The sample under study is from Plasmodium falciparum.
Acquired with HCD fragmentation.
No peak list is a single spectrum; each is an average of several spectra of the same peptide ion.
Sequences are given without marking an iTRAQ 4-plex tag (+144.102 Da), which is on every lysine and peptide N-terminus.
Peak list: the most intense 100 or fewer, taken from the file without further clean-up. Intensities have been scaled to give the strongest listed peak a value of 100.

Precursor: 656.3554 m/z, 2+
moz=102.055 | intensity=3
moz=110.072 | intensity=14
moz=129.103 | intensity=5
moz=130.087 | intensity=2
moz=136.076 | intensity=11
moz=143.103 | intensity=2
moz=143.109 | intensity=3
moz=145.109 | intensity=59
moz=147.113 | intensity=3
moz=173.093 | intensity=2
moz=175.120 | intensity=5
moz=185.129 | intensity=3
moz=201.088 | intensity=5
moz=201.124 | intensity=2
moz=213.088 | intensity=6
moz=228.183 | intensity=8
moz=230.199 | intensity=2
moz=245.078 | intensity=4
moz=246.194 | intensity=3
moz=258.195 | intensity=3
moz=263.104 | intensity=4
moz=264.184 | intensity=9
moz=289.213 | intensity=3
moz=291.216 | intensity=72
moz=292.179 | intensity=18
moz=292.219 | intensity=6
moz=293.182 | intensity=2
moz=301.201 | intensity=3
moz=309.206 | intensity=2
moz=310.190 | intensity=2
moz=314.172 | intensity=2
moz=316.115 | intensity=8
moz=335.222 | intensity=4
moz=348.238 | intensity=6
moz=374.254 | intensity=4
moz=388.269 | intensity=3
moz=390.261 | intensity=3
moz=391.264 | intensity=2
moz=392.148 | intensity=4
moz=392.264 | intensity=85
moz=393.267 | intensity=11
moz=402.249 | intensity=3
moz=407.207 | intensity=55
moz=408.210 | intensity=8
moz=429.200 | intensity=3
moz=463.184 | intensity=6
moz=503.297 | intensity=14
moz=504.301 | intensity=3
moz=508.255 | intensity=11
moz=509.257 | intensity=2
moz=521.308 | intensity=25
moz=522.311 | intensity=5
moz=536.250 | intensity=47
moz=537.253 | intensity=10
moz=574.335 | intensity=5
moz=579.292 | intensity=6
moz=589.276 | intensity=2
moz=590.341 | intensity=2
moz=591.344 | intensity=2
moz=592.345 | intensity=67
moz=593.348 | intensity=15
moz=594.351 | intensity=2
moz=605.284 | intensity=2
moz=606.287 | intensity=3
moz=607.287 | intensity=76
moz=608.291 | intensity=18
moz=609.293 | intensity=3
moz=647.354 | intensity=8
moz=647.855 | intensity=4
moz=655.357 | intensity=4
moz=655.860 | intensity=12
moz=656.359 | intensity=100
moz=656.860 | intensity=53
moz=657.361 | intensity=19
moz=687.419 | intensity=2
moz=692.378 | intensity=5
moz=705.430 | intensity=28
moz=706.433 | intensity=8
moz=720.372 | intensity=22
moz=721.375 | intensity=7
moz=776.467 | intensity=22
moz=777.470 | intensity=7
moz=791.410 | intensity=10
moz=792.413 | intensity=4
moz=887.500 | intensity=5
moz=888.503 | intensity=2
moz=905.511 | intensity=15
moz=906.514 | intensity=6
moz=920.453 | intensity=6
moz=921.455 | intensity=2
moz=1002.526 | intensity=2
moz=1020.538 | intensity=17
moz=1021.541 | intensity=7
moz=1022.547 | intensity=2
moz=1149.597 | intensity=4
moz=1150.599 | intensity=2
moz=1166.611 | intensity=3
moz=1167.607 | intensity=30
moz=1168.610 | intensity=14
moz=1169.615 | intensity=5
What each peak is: 291.216 y1, 392.264 y2, 521.308 y3, 592.345 y4, 705.430 y5, 776.467 y6, 905.511 y7, 1020.538 y8, 292.179 b1, 407.207 b2, 536.250 b3, 607.287 b4, 720.372 b5, 791.410 b6, 920.453 b7, 374.254 y2-H2O, 503.297 y3-H2O, 574.335 y4-H2O, 687.419 y5-H2O, 887.500 y7-H2O, 1002.526 y8-H2O, 589.276 b4-H2O, 264.184 a1, 508.255 a3, 579.292 a4, 692.378 a5, 647.354 precursor-H2O++, 656.359 precursor++, 173.093 int. EA-CO, 185.129 int. AI, 201.088 int. EA, 245.078 int. DE, 314.172 int. EAI, 316.115 int. DEA, 429.200 int. DEAI, 102.055 E immonium, 145.109 tag ion, 292.219 y1 13C, 293.182 b1 13C, 393.267 y2 13C, 408.210 b2 13C, 504.301 y3-H2O 13C, 509.257 a3 13C, 522.311 y3 13C, 537.253 b3 13C, 593.348 y4 13C, 594.351 y4 13C2, 608.291 b4 13C, 609.293 b4 13C2, 647.855 precursor-H2O++ 13C, 656.860 precursor++ 13C, 657.361 precursor++ 13C2, 706.433 y5 13C, 721.375 b5 13C, 777.470 y6 13C, 792.413 b6 13C, 888.503 y7-H2O 13C, 906.514 y7 13C, 921.455 b7 13C, 1021.541 y8 13C, 1022.547 y8 13C2
Peptide: FDEAIAETK
Confidence: very strong, 99%
Mods: only the fixed ones | Order taken from the database: none